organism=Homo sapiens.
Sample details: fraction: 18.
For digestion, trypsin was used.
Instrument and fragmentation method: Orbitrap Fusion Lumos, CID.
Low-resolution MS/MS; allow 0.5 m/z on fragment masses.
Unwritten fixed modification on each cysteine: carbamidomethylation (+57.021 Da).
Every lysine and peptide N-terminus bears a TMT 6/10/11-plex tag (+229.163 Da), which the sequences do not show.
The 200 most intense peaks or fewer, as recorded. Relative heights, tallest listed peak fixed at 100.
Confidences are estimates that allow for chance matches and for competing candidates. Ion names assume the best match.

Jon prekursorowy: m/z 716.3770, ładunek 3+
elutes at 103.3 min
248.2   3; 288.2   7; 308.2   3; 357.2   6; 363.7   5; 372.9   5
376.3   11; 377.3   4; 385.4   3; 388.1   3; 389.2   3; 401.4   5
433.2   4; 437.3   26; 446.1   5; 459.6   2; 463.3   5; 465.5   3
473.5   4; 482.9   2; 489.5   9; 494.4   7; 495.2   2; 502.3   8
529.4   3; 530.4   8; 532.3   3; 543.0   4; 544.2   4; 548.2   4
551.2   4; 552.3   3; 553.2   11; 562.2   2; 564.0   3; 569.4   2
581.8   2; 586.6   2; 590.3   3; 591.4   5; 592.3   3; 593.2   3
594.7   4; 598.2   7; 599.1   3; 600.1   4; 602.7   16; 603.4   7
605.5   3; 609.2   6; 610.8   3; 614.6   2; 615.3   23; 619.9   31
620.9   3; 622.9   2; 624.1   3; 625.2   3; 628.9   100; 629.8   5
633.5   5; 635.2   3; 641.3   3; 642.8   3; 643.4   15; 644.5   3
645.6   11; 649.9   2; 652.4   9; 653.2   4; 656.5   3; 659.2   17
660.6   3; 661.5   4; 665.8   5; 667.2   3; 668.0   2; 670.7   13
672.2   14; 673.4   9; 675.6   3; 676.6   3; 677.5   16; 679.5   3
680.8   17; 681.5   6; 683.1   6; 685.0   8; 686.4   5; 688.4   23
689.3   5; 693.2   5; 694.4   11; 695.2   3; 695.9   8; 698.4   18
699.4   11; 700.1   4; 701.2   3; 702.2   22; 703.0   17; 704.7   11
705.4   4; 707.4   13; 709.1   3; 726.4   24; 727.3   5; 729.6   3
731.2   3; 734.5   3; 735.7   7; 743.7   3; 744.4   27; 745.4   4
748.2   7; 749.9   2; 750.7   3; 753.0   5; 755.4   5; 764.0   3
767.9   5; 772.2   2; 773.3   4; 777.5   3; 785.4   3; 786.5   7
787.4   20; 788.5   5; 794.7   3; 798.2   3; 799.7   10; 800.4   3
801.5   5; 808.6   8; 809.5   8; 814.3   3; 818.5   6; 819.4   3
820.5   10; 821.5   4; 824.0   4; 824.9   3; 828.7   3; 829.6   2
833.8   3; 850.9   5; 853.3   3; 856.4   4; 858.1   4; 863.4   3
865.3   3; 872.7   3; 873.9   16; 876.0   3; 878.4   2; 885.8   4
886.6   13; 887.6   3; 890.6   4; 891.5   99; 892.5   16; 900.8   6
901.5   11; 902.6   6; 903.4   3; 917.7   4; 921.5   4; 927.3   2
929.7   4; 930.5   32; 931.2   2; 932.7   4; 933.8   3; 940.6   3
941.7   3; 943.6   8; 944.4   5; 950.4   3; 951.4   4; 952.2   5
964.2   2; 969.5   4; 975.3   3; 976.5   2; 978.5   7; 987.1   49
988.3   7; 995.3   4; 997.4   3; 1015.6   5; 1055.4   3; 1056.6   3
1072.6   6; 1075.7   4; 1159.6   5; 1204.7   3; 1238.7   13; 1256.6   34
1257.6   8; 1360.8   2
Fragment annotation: y2+ +IR = 288.2, y3+ +L = 401.4, y4+ +Q[Deamidated] = 530.4, y5+ +E = 659.2, y6+ +Q = 787.4, y9+ +GDI = 1072.6, y10+ +S = 1159.6, y11+ +P = 1256.6, y11++ = 628.9, y12++ +F = 702.2, b3+ +EQG = 544.2, b4+ +V = 643.4, b5+ +T = 744.4, b6+ +F = 891.5, b11++ = 680.8, b13++ +QE = 809.5, b14++ +Q[Deamidated] = 873.9, b15++ +L = 930.5, b16++ +I = 987.1, y11-H2O+ = 1238.7, y11-H2O++ = 619.9, b5-H2O+ = 726.4, a4+ or b10-H2O++ = 615.3, b4+ isotope = 644.5, b5-H2O+ isotope = 727.3, b5+ isotope = 745.4, y6+ isotope = 788.5, b6+ isotope = 892.5, y11+ isotope = 1257.6
Top hit: EQGVTFPSGDIQEQ[Deamidated]LIR
Match confidence: 95%
PTMs: deamidation on Q14
Calculated monoisotopic mass: 2146.1109 Da
Precursor mass error: -0.8 ppm
Explained intensity: 42%
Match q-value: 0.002
Protein: Fatty acid synthase (FASN, P49327)
Location: 258-274
Precursor neutral mass: 2146.109 Da
Residues the ladder does not order: E1-G3, G9-I11